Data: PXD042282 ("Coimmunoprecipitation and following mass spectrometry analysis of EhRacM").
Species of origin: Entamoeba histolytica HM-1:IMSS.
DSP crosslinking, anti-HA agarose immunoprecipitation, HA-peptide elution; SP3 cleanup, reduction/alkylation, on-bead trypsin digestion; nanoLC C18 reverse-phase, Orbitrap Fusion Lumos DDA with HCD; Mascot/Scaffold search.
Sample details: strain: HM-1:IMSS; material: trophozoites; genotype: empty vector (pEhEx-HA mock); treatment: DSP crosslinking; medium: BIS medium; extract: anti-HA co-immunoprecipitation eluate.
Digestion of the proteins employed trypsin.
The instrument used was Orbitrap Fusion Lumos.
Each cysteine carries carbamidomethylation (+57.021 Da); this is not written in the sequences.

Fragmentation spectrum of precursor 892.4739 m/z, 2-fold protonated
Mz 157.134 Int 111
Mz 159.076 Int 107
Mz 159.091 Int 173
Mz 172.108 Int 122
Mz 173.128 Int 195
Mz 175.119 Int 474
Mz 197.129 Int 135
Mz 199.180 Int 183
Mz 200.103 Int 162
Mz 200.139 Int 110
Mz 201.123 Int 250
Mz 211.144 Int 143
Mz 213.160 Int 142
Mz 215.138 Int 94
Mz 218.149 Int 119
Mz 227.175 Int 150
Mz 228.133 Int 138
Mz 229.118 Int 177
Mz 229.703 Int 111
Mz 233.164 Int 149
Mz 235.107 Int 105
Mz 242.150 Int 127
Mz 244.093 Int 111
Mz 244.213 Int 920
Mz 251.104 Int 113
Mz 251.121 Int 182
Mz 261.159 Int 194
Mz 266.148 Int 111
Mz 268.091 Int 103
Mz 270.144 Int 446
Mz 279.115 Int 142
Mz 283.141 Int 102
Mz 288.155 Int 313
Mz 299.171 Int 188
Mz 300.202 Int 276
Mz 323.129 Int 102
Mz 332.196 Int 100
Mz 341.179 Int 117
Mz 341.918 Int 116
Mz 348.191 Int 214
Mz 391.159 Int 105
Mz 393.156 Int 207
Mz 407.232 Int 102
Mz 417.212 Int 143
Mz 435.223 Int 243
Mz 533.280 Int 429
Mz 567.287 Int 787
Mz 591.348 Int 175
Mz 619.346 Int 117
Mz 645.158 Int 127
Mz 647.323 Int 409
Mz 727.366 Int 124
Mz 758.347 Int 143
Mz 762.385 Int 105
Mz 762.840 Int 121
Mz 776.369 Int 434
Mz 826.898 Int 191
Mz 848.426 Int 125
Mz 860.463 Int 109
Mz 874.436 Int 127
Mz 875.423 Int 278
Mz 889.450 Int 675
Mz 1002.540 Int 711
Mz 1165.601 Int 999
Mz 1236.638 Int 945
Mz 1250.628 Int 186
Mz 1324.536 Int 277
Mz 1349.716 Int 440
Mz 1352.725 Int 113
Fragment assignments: 1165.601 y9; 1236.638 y10; 1002.540 y8; 889.450 y7; 175.119 y1; 270.144 b3-H2O; 1349.716 y11; 776.369 y6; 533.280 y4; 647.323 y5; 288.155 b3; 201.123 int. SL; 435.223 b4; 348.191 int. SLF; 173.128 int. SL-CO; 261.159 int. LF; 199.180 int. LI-CO; 591.348 a6; 227.175 int. LI; 233.164 int. LF-CO; 758.347 y6-H2O; 417.212 b4-H2O; 619.346 b6; 244.093 int. EN; 235.107 int. AY; 332.196 int. FLA
Peptide: SSLFLAYLIENPFNR
ID confidence: 0.98
Chemical formula: C84H126N20O23
Calculated mass: 1782.9305 Da
Error: +1.6 ppm
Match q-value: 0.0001
Observed mass: 1782.933 Da
Stretches of unproven order: S1-L3, P12-N14